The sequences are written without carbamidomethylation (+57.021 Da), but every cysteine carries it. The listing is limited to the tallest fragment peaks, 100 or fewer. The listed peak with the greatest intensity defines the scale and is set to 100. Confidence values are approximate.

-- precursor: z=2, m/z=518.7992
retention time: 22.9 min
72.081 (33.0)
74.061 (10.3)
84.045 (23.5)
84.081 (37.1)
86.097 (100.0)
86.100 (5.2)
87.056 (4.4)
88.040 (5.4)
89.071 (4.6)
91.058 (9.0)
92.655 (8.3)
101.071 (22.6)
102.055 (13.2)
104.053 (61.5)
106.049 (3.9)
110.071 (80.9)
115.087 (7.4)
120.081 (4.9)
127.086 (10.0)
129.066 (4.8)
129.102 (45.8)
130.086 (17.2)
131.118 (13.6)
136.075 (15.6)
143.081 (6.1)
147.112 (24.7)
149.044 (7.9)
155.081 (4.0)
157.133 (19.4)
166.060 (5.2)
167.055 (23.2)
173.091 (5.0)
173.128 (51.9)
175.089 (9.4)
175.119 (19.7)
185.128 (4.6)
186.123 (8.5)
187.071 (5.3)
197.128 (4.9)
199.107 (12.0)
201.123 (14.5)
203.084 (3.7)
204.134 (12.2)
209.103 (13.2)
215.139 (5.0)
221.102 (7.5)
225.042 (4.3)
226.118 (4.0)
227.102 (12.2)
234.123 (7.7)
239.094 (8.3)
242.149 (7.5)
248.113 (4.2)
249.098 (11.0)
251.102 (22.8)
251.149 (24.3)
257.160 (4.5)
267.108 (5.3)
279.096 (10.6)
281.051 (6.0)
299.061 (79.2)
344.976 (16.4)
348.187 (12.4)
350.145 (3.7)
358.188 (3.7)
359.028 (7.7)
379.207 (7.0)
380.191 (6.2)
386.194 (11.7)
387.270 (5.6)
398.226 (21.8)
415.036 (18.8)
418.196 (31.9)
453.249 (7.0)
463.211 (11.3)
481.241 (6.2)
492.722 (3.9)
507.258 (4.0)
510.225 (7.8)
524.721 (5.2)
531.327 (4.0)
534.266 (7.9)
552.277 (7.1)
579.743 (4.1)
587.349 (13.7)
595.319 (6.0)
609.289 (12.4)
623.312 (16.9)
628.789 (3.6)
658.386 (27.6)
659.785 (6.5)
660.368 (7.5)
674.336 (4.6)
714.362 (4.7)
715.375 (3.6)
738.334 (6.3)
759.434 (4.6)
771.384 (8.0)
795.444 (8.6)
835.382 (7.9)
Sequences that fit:
* LQHAAELVR (95%)
Mods: none; Chemical formula: C45H77N15O13; Share of listed intensity explained: 29%; Bond coverage: 5 of 8; Organism: Sparus aurata; Precursor neutral mass: 1035.584 Da; Order not shown by the fragments: L1-Q2, A5-E6, L7-V8
Marked peaks: 72.081 [immonium V]; 84.045 [immonium E-H2O]; 86.097 [immonium L/I]; 101.071 [immonium Q]; 102.055 [immonium E]; 110.071 [immonium H]; 175.119 [y1]; 242.149 [b2]; 257.160 [y2-NH3]; 379.207 [b3]; 387.270 [y3]; 398.226 [y7++]; 453.249 [y8-H2O++]; 587.349 [y5]; 658.386 [y6]; 795.444 [y7]

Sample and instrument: Organism: Sparus aurata. Sample conditions: material: skin mucus; treatment: hypoxia. The protease used was trypsin. The instrument used was Q Exactive.